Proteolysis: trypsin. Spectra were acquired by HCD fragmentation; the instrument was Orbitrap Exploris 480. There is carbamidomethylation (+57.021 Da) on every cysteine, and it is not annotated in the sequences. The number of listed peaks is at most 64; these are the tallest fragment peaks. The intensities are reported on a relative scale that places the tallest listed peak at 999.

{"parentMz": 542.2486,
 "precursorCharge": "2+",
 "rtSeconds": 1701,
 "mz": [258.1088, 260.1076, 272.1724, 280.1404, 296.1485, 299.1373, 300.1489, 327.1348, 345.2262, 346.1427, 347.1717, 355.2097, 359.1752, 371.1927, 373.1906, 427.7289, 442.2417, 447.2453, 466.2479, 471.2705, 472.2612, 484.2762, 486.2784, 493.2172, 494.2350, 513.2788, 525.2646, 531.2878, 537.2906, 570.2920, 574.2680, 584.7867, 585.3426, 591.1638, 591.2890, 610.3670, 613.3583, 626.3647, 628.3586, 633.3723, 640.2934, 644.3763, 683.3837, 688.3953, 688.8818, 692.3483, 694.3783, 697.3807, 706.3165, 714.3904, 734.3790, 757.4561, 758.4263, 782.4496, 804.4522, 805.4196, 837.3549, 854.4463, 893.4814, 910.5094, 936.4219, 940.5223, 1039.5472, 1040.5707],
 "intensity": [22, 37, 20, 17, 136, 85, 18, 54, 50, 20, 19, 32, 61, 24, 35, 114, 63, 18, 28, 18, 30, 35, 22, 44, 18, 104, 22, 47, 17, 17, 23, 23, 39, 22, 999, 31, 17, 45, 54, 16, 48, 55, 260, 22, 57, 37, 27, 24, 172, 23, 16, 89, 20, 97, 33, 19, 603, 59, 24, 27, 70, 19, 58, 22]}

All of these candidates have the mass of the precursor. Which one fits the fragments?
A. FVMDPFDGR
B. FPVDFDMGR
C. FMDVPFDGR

Answer A: FVMDPFDGR.

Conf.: 99%
Explained peaks: y5(2+) = 296.15, int(VMD) = 346.14, y3 = 347.17, b4 = 493.22, y4 = 494.24, y5-17 = 574.27, y5 = 591.29, y6 = 706.32, y7 = 837.35, y8 = 936.42
Probable second peptide in the scan: VMQLLEQVGLASHAK (3+, m/z 541.97): y3 = 355.21, b3 = 359.18, y4 = 442.24, b4 = 472.26, y5 = 513.28, b5 = 585.34, y6 = 626.36, y7 = 683.38, b6 = 714.39, y8 = 782.45, y9 = 910.51, y10 = 1039.55